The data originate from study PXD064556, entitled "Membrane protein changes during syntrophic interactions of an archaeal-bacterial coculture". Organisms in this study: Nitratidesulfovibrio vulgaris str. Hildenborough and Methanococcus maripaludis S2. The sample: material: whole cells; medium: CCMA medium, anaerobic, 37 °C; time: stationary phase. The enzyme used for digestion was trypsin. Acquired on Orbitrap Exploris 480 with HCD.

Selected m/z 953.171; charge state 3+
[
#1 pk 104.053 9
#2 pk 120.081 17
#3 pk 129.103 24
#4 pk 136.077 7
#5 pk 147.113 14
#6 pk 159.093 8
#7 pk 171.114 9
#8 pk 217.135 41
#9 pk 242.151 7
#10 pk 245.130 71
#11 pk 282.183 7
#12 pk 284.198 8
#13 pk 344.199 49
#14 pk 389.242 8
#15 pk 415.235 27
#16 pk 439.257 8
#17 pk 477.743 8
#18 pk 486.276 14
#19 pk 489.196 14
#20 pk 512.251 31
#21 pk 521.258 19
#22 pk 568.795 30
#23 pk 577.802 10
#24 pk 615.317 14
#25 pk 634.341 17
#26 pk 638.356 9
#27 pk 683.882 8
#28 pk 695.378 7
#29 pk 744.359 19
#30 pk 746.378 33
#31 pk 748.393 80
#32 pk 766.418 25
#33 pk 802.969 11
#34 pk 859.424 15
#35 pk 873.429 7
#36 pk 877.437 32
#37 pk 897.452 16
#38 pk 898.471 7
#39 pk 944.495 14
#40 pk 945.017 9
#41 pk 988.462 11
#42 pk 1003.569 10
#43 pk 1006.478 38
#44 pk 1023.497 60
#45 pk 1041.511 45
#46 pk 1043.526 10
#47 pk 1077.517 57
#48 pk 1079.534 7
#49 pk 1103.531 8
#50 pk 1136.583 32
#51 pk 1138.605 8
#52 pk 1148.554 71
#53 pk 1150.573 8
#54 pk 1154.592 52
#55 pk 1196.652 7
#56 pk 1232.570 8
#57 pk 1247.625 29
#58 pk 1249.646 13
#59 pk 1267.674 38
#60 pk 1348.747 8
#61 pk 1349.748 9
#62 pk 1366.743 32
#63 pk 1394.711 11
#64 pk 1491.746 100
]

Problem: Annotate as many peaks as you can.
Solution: 147.113: y1 +K; 389.242: y3 +EI; 748.393: y6 +PFD; 877.437: y7 +E; 1006.478: y8 +E; 1077.517: y9 +A; 1148.554: y10 +A; 1247.625: y11 +V; 1491.746: y13 +PF; 746.378: y13++; 282.183: b3 +API; 638.356: b7; 766.418: b8 +Q; 897.452: b9 +M; 1041.511: b11 +GS; 1154.592: b12 +L; 1267.674: b13 +L; 1366.743: b14 +V; 129.103: y1-H2O; 859.424: y7-H2O; 988.462: y8-H2O; 1023.497: b11-H2O; 1136.583: b12-H2O; 1348.747: b14-H2O; 171.114: internal-VA; 217.135: internal-PF-CO; 242.151: internal-VAA; 245.130: internal-PF; 344.199: internal-VPF; 415.235: internal-PFVA; 439.257: internal-PILD; 486.276: internal-PFVAA; 615.317: internal-PFVAAE; 104.053: immonium M; 120.081: immonium F; 1349.748: b14-H2O M+1

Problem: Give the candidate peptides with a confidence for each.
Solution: APILDGAQMGSLLVPFVAAEEPFDEIK
How sure: very high

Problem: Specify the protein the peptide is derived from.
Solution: Sulfite reductase, dissimilatory-type subunit alpha (dsvA, P45574, Nitratidesulfovibrio vulgaris), residues 333 to 359.

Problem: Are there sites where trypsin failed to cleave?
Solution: There are none.

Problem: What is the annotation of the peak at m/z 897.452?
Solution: m/z 897.452: b9, the first 9 residues (APILDGAQM), charge 1+.